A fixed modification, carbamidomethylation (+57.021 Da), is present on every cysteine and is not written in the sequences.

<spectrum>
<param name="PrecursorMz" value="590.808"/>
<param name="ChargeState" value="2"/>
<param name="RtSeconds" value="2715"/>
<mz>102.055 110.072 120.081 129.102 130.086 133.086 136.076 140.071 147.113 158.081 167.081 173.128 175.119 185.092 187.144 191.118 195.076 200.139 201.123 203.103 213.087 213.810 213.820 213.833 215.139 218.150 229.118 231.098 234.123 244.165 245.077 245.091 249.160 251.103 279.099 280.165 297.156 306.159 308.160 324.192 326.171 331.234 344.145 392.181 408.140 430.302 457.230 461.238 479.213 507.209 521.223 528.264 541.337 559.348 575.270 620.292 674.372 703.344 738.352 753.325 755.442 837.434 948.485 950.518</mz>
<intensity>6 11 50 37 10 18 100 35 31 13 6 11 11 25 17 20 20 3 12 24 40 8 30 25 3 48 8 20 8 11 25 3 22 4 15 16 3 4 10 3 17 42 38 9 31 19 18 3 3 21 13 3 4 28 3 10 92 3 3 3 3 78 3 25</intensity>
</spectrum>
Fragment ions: y1+ at 147.11, y2+ at 218.15, y3+ at 331.23, y4+ at 430.30, y5+ at 559.35, y6+ at 674.37, y7+ at 837.43, y8+ at 950.52, b2+ at 231.10, y1-H2O+ at 129.10, y1-NH3+ at 130.09, y2-H2O+ at 200.14, y2-NH3+ at 201.12, y5-H2O+ at 541.34, b2-H2O+ at 213.09, b3-H2O+ at 326.17, a1+ at 102.06, a2+ at 203.10, internal TL-CO at 187.14, internal TL at 215.14, internal EV at 229.12, internal DE at 245.08, internal YD-CO at 251.10, internal YD at 279.10, internal DEV at 344.15, internal LYD at 392.18, internal YDE at 408.14, internal DEVL at 457.23, internal YDEV at 507.21, internal LYDE at 521.22, immonium Y at 136.08
Leading candidate: ETLYDEVLAK (prob. 0.99)
Molecular formula: C53H85N11O19
Theoretical neutral mass: 1179.6023 Da
Share of listed intensity explained: 68%
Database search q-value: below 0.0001
Source protein: Kinectin (KTN1, Q86UP2)
Position in protein: 31-40
Protein's organism: Homo sapiens

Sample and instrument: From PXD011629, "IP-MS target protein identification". Conditions of this sample: material: SDS-PAGE gel band of immunoprecipitate; treatment: immunoprecipitation with monoclonal antibody; extract: antibody pull-down, in-gel digest. Proteolysis was carried out with trypsin. Precursors were fragmented using HCD.